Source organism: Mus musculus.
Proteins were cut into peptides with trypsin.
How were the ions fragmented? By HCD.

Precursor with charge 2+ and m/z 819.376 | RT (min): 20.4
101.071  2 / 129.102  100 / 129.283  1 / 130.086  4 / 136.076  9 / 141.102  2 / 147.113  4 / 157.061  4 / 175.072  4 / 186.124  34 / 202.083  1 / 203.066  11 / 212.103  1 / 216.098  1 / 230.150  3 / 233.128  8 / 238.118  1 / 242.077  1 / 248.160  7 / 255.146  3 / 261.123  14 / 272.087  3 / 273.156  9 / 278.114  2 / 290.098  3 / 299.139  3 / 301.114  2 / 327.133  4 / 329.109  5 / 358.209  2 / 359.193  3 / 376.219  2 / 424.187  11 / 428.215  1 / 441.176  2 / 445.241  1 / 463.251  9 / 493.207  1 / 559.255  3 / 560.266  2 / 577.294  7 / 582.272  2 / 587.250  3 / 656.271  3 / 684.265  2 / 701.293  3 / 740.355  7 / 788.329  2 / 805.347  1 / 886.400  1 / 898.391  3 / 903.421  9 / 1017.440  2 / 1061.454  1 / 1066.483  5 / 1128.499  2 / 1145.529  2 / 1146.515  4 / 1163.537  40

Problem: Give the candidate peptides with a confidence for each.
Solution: SDSGKPYYYNSQTK - near certain, 99%

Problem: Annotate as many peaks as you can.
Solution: 101.071: immonium Q; 129.102: y1-H2O; 130.086: y1-NH3; 136.076: immonium Y; 147.113: y1; 175.072: a2; 186.124: int(GK); 202.083: int(NS); 203.066: b2; 216.098: int(SQ); 230.150: y2-H2O; 233.128: int(PY-CO); 248.160: y2; 255.146: int(SGK-H2O); 261.123: int(PY); 272.087: b3-H2O; 273.156: int(SGK); 278.114: int(YN); 290.098: b3; 299.139: int(YY-CO); 327.133: int(YY); 329.109: b4-H2O; 358.209: y3-H2O; 359.193: y3-NH3; 376.219: y3; 424.187: int(PYY); 441.176: int(YYN); 445.241: y4-H2O; 463.251: y4; 493.207: int(YNSQ); 560.266: y5-NH3; 577.294: y5; 582.272: y9^2; 587.250: int(PYYY); 701.293: int(PYYYN); 740.355: y6; 788.329: int(PYYYNS); 886.400: y7-NH3; 898.391: b8; 903.421: y7; 1061.454: b9; 1066.483: y8; 1145.529: y9-H2O; 1146.515: y9-NH3; 1163.537: y9

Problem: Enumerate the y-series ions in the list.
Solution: y1, y2, y3, y4, y5, y6, y7, y8 and y9.

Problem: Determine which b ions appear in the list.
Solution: b2, b3, b8 and b9.

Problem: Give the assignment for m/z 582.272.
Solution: Identity of m/z 582.272: y9^2 - the last 9 residues (PYYYNSQTK), charge 2+.